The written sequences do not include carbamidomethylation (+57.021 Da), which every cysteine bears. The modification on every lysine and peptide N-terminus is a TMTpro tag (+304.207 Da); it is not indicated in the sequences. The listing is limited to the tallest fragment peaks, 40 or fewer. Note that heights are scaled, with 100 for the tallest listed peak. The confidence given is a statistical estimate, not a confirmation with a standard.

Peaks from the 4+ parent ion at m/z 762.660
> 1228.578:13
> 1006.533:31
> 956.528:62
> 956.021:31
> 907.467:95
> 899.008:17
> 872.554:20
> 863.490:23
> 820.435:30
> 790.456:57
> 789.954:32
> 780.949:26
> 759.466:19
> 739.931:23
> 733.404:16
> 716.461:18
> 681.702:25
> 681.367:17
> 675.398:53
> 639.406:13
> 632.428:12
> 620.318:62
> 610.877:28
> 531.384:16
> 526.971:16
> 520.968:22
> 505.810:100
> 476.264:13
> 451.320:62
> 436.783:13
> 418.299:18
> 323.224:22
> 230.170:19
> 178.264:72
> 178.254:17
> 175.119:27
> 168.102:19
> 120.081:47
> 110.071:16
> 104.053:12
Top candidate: GSEKPLEQTFANMVSSLGSGMIR, 0.99
PTMs: only the fixed ones
Molecular formula: C119[13C]14H221N31[15N]4O41S2
Calculated monoisotopic mass: 3046.6077 Da
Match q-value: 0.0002
Protein: Phosphatidylinositol-3-phosphatase SAC1 (Sacm1l, Q9EP69)
Organism: Mus musculus
Residues the ladder does not order: G1-K4, P5-L6, Q8-T9, G18-S19, G20-I22
Peak labels:
* 505.810 = b4^2+
* 907.467 = y9
* 620.318 = y6
* 956.528 = b12^2+ M+1
* 790.456 = b9^2+ M+1
* 675.398 = b7^2+
* 120.081 = imm(F)
* 789.954 = b9^2+
* 1006.533 = y10
* 956.021 = b12^2+
* 820.435 = y8
* 610.877 = b6^2+
* 175.119 = y1
* 780.949 = b9-18^2+
* 863.490 = b10^2+
* 899.008 = b11^2+
* 733.404 = y7
* 476.264 = y4
* 104.053 = imm(M)

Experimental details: Species sampled: Mus musculus. Recorded for this sample: material: heart. Enzymatic digestion was performed using trypsin. Spectra were recorded on Orbitrap Fusion Lumos using HCD fragmentation.